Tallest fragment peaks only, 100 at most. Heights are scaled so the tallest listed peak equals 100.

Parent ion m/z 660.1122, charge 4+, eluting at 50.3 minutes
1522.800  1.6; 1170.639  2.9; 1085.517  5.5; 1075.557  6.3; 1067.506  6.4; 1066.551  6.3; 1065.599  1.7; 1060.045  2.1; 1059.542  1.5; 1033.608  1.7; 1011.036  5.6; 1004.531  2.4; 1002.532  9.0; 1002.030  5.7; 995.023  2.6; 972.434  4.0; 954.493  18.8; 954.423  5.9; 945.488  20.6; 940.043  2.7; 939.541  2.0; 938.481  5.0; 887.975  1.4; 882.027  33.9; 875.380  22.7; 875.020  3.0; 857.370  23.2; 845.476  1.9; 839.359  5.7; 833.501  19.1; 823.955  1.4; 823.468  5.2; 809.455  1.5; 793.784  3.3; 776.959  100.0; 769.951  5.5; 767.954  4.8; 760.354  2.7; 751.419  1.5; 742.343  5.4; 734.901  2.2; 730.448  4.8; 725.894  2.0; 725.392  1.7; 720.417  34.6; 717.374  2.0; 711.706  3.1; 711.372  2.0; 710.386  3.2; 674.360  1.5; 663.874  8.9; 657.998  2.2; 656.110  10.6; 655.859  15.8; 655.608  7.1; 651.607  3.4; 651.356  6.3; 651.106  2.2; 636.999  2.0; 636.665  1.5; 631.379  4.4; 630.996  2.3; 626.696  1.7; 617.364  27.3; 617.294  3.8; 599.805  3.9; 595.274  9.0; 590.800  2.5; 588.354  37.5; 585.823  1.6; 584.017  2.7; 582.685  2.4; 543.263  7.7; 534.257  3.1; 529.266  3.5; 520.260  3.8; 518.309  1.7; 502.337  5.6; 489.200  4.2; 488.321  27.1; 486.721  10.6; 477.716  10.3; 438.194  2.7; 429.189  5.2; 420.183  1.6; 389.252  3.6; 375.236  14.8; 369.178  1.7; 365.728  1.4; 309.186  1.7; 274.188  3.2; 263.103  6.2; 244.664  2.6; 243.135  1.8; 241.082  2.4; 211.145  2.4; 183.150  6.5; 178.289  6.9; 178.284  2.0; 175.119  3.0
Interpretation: not identified

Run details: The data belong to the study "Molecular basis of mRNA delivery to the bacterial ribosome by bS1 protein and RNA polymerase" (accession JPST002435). This one is from Escherichia coli. Recorded for this sample: fraction: peptide SEC fraction 6. The protease here was trypsin. The measurements used Orbitrap Fusion Lumos as the mass spectrometer and HCD for fragmentation.